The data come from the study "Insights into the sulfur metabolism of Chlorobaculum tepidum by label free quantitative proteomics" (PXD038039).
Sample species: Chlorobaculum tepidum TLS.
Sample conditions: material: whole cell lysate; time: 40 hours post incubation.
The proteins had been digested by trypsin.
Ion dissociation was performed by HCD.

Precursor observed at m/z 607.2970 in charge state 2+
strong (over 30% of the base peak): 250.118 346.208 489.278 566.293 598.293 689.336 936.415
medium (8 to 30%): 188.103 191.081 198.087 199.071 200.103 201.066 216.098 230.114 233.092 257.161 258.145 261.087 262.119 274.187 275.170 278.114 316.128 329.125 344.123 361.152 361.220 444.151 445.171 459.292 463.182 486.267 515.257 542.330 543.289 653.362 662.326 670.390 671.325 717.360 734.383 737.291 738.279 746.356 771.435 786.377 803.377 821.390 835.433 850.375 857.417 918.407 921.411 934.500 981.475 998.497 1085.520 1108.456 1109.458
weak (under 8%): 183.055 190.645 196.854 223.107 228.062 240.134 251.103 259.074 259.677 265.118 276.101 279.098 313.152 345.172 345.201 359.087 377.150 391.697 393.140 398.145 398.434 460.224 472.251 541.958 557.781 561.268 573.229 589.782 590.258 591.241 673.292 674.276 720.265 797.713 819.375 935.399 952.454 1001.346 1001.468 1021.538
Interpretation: QSYTQM(+15.99)IAQK
Match probability: 99%
Next best: none in contention
Formula: C51H84N14O18S; Monoisotopic mass: 1212.5809 Da; Precursor mass error: -1.2 ppm; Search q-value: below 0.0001; From protein: Ribonuclease G (cafA, Q8KAA6); Protein positions: 144-153; Species: Chlorobaculum tepidum; Measured neutral mass: 1212.579 Da
Matched peaks: y2 at 275.170, y3 at 346.208, y4 at 459.292, y6 at 734.383, y7 at 835.433, y8 at 998.497, y9 at 1085.520, b2 at 216.098, y2-18 at 257.161, y2-17 at 258.145, y5-64 at 542.330, y6-64 at 670.390, y6-17 at 717.360, y7-64 at 771.435, y8-64 at 934.500, y8-17 at 981.475, b2-18 at 198.087, b2-17 at 199.071, b3-18 at 361.152, b4-17 at 463.182, b5-18 at 590.258, b5-17 at 591.241, b6-18 at 737.291, b6-17 at 738.279, b7-18 at 850.375, b8-18 at 921.411, a2 at 188.103, parent-18^2 at 598.293, int TQM(+15.99) at 377.150, int QM(+15.99)IA at 460.224